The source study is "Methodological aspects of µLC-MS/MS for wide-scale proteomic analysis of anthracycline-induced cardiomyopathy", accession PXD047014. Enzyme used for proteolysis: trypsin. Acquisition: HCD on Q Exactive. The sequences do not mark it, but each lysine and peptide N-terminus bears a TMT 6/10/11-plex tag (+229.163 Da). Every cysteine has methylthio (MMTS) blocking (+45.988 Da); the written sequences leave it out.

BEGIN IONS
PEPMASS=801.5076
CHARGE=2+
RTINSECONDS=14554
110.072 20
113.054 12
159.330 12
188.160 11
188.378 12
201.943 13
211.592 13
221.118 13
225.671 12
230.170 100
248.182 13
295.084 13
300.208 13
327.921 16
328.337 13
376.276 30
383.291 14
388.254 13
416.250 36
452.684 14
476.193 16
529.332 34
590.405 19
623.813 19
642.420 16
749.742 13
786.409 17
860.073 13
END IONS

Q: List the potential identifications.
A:
1. WIIIQELTK: high

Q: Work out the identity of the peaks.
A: y1+ 376.276, y3+ 590.405, b1+ 416.250, b2+ 529.332, b3+ 642.420, a1+ 388.254, tag ion 230.170

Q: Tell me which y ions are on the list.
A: y1 and y3.

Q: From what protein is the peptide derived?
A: NADH-ubiquinone oxidoreductase chain 2 (MT-ND2, O79428), residues 264 to 272; number of other genes with the same peptide: 1.